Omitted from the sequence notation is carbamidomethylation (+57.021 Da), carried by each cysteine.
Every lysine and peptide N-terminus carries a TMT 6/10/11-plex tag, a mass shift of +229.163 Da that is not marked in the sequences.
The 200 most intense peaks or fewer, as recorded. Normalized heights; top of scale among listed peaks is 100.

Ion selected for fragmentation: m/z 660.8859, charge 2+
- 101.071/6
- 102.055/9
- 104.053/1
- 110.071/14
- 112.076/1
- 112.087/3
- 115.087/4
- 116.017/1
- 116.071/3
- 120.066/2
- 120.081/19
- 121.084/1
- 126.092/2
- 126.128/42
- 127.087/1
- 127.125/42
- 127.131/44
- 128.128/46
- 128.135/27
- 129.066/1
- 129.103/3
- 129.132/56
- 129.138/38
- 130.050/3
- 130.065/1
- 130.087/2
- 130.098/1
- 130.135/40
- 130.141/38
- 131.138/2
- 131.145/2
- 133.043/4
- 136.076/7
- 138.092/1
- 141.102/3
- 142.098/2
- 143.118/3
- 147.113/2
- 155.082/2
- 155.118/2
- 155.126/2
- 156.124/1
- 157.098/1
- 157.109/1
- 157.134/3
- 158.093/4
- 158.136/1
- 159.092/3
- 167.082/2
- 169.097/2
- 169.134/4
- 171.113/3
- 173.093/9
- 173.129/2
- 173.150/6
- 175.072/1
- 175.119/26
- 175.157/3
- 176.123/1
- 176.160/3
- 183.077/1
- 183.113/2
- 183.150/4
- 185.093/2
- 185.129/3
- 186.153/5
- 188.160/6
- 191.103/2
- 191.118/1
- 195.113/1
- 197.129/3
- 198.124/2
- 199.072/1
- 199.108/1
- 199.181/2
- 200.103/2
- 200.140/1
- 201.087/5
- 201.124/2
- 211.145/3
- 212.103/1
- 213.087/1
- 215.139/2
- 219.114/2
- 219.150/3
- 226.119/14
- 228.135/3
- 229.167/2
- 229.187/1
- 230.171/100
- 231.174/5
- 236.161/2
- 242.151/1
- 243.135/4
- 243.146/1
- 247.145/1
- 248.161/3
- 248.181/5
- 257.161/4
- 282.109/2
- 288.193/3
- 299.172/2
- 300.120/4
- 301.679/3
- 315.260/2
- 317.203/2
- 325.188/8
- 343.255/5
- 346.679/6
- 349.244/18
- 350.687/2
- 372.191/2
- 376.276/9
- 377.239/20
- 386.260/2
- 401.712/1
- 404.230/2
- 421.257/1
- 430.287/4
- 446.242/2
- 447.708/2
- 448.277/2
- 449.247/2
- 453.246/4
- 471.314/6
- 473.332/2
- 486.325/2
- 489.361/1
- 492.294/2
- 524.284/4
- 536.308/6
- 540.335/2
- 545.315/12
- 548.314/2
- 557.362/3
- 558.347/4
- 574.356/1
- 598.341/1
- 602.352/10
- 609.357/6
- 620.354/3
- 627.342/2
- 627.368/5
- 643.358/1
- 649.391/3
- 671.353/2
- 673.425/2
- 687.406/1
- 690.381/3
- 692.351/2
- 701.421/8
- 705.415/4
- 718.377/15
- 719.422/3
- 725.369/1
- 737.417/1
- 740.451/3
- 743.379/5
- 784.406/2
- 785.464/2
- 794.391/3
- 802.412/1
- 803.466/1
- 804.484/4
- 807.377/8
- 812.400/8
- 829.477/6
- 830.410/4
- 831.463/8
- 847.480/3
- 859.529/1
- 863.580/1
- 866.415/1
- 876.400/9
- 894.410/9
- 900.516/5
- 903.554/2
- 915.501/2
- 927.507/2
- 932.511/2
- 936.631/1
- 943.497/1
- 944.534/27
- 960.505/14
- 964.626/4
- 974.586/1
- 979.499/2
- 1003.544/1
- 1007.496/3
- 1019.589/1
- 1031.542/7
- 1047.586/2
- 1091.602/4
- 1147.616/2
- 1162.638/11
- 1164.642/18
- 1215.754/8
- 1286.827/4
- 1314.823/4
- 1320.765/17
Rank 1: FPQVQAFVR (prob. 99%)
Elemental formula: C60[13C]4H98N15[15N]O14
Calculated monoisotopic mass: 1319.7553 Da
Precursor mass error: +1.5 ppm
Explained intensity: 57%
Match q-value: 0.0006
Protein match: Selenoprotein F (SELENOF, O60613)
Location: 101-109
Species: Homo sapiens
Precursor neutral mass: 1319.757 Da
Residues whose order the peaks leave open: none
Interpreted peaks: y1 +R 175.119, y3 +FV 421.257, y4 +A 492.294, y5 +Q 620.354, y6 +V 719.422, y7 +Q 847.480, y8 +P 944.534, b1 +F 377.239, b3 +PQ 602.352, b4 +V 701.421, b5 +Q 829.477, b6 +A 900.516, b7 +F 1047.586, y1-H2O 157.109, y1-NH3 158.093, y2-NH3 257.161, y3-NH3 404.230, y8-NH3 927.507, a1 349.244, a3 574.356, a4 673.425, a7 1019.589, prec 1320.765, int(VQA) 299.172, int(PQV) 325.188, int(VQAF) 446.242, int(PQVQ) 453.246, int(PQVQA) 524.284, int(PQVQAF) 671.353, immonium Q 101.071, immonium R-NH3 112.087, immonium F 120.081, tag ion 230.171, reporter ion 126.128, reporter ion 127.125, reporter ion 127.131, reporter ion 128.128, reporter ion 128.135, reporter ion 129.132, reporter ion 129.138, reporter ion 130.135, reporter ion 130.141, reporter ion 131.138, reporter ion 131.145, immonium F iso1 121.084, y1 iso1 176.123, tag ion iso1 231.174

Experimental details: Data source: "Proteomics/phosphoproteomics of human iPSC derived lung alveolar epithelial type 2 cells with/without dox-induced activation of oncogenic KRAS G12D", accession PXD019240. This one is from Homo sapiens. Sample details: strain: iPSC line with NKX2-1 GFP and SFTPC tdTomato reporters; material: iPSC-derived alveolar epithelial type 2 cells; genotype: doxycycline-inducible KRAS G12D in AAVS1; extract: whole proteome; tmt mix: doxycycline vs vehicle. Cleaved with trypsin. Acquisition instrument: Q Exactive HF-X. Fragment peaks have been charge-reduced to 1+ wherever their charge could be determined.